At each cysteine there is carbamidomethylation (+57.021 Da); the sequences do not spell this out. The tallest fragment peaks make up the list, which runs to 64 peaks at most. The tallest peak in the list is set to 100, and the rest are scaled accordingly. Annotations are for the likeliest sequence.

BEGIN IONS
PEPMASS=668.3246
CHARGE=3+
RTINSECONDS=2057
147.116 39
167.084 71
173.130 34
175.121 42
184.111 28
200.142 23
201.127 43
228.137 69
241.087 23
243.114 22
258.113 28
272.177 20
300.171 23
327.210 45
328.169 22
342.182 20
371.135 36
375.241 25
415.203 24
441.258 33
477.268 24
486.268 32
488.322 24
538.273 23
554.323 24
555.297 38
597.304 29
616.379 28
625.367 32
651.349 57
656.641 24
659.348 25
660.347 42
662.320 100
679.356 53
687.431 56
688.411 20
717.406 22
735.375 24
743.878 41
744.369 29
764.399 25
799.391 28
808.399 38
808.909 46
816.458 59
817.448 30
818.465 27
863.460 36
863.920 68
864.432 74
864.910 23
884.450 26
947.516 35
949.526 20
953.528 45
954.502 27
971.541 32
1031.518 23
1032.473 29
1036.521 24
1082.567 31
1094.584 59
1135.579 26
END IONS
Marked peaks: 175.12 y1 +R | 375.24 y3 +LS | 488.32 y4 +L | 616.38 y5 +Q | 687.43 y6 +A | 816.46 y7 +E | 953.53 y8 +H | 477.27 y8++ | 1082.57 y9 +E | 679.36 y11++ +FQ | 743.88 y12++ +E | 808.40 y13++ +E | 597.30 y10-NH3++ | 735.38 y12-NH3++ | 799.39 y13-H2O++ | 863.92 y14-NH3++ | 662.32 precursor-H2O+++
Suggested sequence: QMQEEFQEHEAQLLSR
Reliability: 99%
Modifications: none
Explained intensity: 32%
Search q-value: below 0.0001
Source protein: Mitochondrial ubiquitin ligase activator of NFKB 1 (MUL1, Q969V5)
Protein's organism: Homo sapiens
Observed mass: 2001.952 Da

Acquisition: This sample is of Homo sapiens origin. Sample conditions: strain: HK-2; material: cells. For digestion, trypsin was used. Instrument used: Q Exactive. Fragmentation used: HCD.